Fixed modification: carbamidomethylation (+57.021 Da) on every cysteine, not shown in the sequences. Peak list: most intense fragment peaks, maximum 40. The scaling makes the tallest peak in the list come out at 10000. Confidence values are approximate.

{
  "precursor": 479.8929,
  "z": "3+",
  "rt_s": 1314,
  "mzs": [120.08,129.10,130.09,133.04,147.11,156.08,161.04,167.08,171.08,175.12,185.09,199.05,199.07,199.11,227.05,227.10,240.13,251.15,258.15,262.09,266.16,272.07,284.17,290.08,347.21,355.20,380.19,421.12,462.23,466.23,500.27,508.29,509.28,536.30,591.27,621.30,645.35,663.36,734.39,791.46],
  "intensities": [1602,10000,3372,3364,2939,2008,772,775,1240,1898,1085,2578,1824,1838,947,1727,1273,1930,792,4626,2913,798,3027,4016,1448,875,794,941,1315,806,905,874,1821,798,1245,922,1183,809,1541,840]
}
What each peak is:
y1-H2O: 129.10
y1-NH3: 130.09
a1: 133.04
y1: 147.11
a2: 262.09
y2-H2O: 266.16
b2-H2O: 272.07
y2: 284.17
b2: 290.08
PEK internal: 355.20
EHI internal: 380.19
b3: 421.12
y8-H2O^2: 500.27
KEHI internal: 508.29
y8^2: 509.28
PEKEH internal: 621.30
y5-H2O: 645.35
y5: 663.36
PEKEHI internal: 734.39
y6: 791.46
Rank 1: CEMPEKEHIHK (0.99)
Monoisotopic mass: 1436.6541 Da
Intensity explained: 63%
Measured neutral mass: 1436.657 Da
Order taken from the database: C1-E2, P4-E5, E7-I9

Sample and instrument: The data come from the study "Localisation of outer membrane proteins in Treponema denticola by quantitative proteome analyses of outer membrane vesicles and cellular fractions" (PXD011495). The sample material stems from Treponema denticola ATCC 35405. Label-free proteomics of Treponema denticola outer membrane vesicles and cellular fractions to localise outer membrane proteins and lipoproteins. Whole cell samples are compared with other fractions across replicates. Conditions of this sample: strain: ATCC 35405. The proteins had been digested by trypsin. Instrument for these spectra: Q Exactive.